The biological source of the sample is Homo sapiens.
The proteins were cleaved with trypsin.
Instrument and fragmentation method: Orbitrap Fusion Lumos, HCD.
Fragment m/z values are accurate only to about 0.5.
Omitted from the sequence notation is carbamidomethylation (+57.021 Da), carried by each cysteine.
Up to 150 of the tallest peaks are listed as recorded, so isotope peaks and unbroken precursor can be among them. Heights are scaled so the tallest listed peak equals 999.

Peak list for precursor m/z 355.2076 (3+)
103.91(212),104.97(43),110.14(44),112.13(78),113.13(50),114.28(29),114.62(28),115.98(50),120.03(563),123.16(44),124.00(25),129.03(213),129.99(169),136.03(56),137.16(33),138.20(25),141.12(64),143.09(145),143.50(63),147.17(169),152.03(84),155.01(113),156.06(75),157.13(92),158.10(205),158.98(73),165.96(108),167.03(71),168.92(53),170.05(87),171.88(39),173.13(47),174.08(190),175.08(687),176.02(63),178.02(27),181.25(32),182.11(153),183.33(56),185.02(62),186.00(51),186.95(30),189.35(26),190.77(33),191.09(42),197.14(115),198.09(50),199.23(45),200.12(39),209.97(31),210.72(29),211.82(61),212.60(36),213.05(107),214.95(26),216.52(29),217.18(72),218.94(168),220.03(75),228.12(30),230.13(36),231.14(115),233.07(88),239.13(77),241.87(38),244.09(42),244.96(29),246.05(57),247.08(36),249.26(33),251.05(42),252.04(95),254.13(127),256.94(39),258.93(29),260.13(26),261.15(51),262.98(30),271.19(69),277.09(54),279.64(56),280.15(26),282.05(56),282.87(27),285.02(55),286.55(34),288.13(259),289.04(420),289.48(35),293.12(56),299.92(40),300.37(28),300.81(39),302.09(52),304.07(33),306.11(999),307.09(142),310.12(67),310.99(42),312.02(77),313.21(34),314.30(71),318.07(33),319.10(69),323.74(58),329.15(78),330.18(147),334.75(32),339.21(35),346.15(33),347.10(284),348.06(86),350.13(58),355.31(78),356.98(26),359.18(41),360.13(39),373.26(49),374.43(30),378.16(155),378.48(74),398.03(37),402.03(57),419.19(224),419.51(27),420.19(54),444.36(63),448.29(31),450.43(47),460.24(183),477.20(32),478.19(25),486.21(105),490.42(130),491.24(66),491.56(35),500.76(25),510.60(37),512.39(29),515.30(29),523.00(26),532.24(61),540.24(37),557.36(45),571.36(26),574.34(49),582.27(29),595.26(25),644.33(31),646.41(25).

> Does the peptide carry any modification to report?
No reportable modification.

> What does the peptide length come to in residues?
The peptide is 9 residues long.

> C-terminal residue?
The residue is arginine (R).

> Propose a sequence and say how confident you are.
KAFLNAIMR - almost certain, 99%

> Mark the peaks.
immonium M at 103.91, immonium F at 120.03, y1-NH3 at 158.10, b3++ at 174.08, y1 at 175.08, b2-H2O at 182.11, b4++ at 231.14, y2-H2O or b5++ at 288.13, y2 at 306.11, b3-NH3 at 330.18, b3 at 347.10, y3 at 419.19, b4 at 460.24, b5 at 574.34

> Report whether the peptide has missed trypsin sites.
1 missed: after K1.

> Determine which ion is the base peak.
m/z 306.11: y2, the last 2 residues (MR), charge 1+.

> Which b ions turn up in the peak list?
b3, b4 and b5.

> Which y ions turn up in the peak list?
y1, y2 and y3.